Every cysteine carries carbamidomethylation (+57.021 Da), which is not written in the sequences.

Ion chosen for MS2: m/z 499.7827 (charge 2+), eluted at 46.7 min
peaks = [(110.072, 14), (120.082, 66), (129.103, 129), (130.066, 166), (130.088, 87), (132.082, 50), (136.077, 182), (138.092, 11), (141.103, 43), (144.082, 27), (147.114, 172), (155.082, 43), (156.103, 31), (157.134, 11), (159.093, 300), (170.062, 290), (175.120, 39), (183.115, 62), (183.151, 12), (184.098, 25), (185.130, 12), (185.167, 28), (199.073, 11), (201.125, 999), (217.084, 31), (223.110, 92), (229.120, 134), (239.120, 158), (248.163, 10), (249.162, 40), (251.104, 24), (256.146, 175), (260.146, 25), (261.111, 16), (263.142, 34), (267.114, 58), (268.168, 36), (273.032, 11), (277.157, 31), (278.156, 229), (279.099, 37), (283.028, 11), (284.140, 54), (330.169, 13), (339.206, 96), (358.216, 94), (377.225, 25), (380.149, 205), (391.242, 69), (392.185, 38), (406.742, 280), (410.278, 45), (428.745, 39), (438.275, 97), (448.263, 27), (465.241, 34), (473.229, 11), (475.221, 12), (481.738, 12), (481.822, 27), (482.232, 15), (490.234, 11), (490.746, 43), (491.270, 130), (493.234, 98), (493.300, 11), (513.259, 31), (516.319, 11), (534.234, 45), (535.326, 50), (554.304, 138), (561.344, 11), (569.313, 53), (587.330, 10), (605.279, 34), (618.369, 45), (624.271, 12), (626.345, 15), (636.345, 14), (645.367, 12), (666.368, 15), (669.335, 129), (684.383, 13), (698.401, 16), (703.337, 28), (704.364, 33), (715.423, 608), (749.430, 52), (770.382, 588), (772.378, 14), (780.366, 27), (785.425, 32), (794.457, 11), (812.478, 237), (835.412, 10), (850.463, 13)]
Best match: WPPGLAVMK
Probability correct: 99%
Mods: none
Formula: C48H75N11O10S
Mass error: +8.9 ppm
Species: Homo sapiens
Residues whose order the peaks leave open: none
Fragment matches:
mz,ion
129.10,y1-18
130.09,y1-17
147.11,y1
159.09,imm. W
256.15,a2
260.15,y2-18
268.17,PGL internal
278.16,y2
284.14,b2
339.21,PGLA internal
358.22,y7^2+
377.23,y3
406.74,y8^2+
438.28,PGLAV internal
448.26,y4
491.27,precursor-17^2+
535.33,PPGLAV internal
561.34,y5
569.31,PGLAVM internal
618.37,y6
698.40,y7-17
715.42,y7
812.48,y8

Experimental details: Organism of origin: Homo sapiens. Protein digestion was performed with trypsin. MS2 fragmentation method: HCD.